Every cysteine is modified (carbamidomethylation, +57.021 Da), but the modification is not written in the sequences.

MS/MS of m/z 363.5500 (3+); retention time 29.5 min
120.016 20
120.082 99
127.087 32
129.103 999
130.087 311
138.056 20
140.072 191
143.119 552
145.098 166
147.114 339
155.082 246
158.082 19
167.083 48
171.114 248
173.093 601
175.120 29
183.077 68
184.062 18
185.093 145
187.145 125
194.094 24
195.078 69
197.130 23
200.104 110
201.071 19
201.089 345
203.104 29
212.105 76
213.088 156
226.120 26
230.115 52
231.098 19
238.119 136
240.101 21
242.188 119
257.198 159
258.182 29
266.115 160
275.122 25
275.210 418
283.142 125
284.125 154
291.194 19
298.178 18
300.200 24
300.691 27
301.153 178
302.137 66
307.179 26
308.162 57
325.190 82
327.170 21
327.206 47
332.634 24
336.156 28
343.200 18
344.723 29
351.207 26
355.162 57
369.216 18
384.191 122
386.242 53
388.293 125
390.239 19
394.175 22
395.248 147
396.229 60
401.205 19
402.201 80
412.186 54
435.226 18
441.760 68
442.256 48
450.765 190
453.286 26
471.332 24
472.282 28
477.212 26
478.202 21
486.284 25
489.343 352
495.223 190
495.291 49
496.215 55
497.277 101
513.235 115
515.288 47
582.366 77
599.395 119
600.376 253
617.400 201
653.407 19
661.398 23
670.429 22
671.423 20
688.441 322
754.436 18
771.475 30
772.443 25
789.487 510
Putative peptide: VAETAQTIKK 0.99
Peak assignments: 129.103 is y1-H2O, 173.093 is int TA, 143.119 is a2, 789.487 is y7, 275.210 is y2, 489.343 is y4, 201.089 is int AE, 147.114 is y1, 688.441 is y6, 130.087 is y1-NH3, 600.376 is y5-NH3, 171.114 is b2, 155.082 is int TA-H2O, 617.400 is y5, 450.765 is y8-H2O 2+, 301.153 is int TAQ, 145.098 is int TA-CO, 257.198 is y2-H2O, 213.088 is int ET-H2O, 284.125 is int AET-H2O, 395.248 is y7 2+, 283.142 is int TAQ-H2O, 388.293 is y3, 242.188 is int IK, 599.395 is y5-H2O, 200.104 is int AQ, 325.190 is int QTI-H2O, 402.201 is int TAQT, 212.105 is int QT-H2O, 183.077 is int AE-H2O, 302.137 is int AET, 386.242 is y7-H2O 2+, 230.115 is int QT, 495.291 is y9 2+, 771.475 is y7-H2O, 344.723 is y6 2+, 203.104 is int ET-CO, 258.182 is y2-NH3, 300.691 is y5-NH3 2+, 486.284 is y9-H2O 2+, 300.200 is y5-H2O 2+, 471.332 is y4-H2O, 670.429 is y6-H2O, 401.205 is b4, 231.098 is int ET, 343.200 is int QTI

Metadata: Sample from Homo sapiens. How were the ions fragmented? By HCD.